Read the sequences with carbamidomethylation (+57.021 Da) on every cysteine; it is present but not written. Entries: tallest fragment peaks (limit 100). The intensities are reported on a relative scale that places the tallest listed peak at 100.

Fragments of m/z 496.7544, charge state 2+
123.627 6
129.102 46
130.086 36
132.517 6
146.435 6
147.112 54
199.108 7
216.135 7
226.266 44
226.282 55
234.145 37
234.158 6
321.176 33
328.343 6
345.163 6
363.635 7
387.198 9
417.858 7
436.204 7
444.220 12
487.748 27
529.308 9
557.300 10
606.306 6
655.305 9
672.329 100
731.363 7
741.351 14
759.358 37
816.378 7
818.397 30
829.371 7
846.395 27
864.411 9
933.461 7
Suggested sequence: RTEGIDSSK, 99%
Formula: C39H69N13O17
Error: +0.8 ppm
Matched intensity: 75%
Backbone bonds with an ion: 6 of 8
Observed mass: 991.494 Da
Fragment assignments: y1+ = 147.112 | y2+ = 234.145 | y3+ = 321.176 | y4+ = 436.204 | y6+ = 606.306 | b3+ = 387.198 | b4+ = 444.220 | b5+ = 557.300 | b6+ = 672.329 | b7+ = 759.358 | b8+ = 846.395 | y1-H2O+ = 129.102 | y1-NH3+ = 130.086 | y2-H2O+ = 216.135 | y8-H2O+ = 818.397 | b6-NH3+ = 655.305 | b7-H2O+ = 741.351 | b8-NH3+ = 829.371 | a5+ = 529.308 | a7+ = 731.363 | p-H2O++ = 487.748

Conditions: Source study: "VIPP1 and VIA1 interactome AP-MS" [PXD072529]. Organisms in this study: Synechocystis sp. PCC 6803 and Chlamydomonas reinhardtii. Sample details: extract: co-immunoprecipitation eluate, in-gel trypsin digest. Peptides were produced with trypsin as the protease. For these spectra the fragmentation method was HCD.